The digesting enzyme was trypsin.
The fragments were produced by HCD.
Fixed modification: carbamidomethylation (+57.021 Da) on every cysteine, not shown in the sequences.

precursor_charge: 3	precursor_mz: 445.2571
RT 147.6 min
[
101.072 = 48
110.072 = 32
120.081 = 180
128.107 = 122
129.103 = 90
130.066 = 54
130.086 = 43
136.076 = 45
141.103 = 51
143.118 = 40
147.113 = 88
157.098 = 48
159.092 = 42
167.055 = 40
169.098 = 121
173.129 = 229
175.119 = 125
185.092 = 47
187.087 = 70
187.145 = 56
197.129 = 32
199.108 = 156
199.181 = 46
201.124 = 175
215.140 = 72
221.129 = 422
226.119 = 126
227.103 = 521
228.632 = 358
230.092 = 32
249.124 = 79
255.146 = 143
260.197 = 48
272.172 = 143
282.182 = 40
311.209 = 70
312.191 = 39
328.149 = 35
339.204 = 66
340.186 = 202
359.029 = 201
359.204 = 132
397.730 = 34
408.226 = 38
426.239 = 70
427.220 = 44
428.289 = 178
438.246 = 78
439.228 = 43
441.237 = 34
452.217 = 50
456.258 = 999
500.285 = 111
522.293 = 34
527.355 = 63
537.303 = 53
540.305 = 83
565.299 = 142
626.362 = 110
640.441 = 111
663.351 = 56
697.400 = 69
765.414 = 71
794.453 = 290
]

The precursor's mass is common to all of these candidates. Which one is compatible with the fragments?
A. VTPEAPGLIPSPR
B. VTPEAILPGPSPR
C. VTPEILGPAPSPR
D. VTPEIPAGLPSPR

Choose D, VTPEIPAGLPSPR. Matched b and y ion counts: 8 for A, 7 for B, 10 for C and 13 for D.

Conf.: high
Peak labels: 141.10 is internal PA-CO, 157.10 is internal PS-CO, 169.10 is internal PA, 173.13 is a2, 175.12 is y1, 185.09 is internal PS, 199.11 is internal TP, 201.12 is b2, 226.12 is internal PAG, 227.10 is internal PE, 228.63 is y4^2, 255.15 is y2-NH3, 272.17 is y2, 282.18 is internal IPA, 328.15 is internal TPE, 339.20 is internal IPAG, 340.19 is internal PEI, 359.20 is y3, 397.73 is y8^2, 427.22 is b4, 438.25 is y4-H2O, 439.23 is y4-NH3, 441.24 is internal TPEI, 456.26 is y4, 522.29 is b5-H2O, 540.31 is b5, 565.30 is internal PEIPAG, 626.36 is y6, 697.40 is y7, 765.41 is b8, 794.45 is y8